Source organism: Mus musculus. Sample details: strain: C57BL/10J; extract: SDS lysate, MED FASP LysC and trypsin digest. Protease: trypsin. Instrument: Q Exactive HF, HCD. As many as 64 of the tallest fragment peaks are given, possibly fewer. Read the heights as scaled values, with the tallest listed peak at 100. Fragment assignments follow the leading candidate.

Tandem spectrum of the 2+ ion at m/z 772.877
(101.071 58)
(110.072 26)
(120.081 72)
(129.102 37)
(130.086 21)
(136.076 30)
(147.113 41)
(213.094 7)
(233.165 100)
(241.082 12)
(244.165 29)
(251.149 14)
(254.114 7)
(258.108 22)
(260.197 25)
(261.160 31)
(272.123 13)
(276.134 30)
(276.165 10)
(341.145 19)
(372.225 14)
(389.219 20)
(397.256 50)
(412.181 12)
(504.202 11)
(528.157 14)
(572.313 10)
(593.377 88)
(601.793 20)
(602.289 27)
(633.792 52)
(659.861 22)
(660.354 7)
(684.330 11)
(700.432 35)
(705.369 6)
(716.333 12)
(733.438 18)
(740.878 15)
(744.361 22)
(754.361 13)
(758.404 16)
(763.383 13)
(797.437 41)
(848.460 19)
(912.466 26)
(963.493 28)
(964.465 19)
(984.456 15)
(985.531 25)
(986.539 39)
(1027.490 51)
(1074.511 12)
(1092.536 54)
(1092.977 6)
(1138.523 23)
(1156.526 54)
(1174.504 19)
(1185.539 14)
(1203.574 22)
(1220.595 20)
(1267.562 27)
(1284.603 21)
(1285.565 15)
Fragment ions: 147.113 is y1+, 260.197 is y2+, 397.256 is y3+, 593.377 is y5+, 797.437 is y7+, 912.466 is y8+, 1027.490 is y9+, 1156.526 is y10+, 716.333 is y12++, 261.160 is b2+, 389.219 is b3+, 129.102 is y1-H2O+, 130.086 is y1-NH3+, 733.438 is y7-CH4SO+, 848.460 is y8-CH4SO+, 963.493 is y9-CH4SO+, 1092.536 is y10-CH4SO+, 1138.523 is y10-H2O+, 1220.595 is y11-CH4SO+, 633.792 is y11-H2O++, 684.330 is y12-CH4SO++, 233.165 is a2+, 740.878 is p-CH4SO++, 251.149 is internal HL, 258.108 is internal QE, 276.134 is internal FQ, 101.071 is imm(Q), 110.072 is imm(H), 120.081 is imm(F)
First choice: LFQEDN[Deamidated]GM[Oxidation]PVHLK [0.99]
Mods: deamidation on N6 and oxidation on M8 | Calculated mass: 1543.7341 Da | Cleavages seen: 10 of 12 | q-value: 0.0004 | Species: Mus musculus | Measured neutral mass: 1543.739 Da | Residues whose order the peaks leave open: G7-M8, P9-V10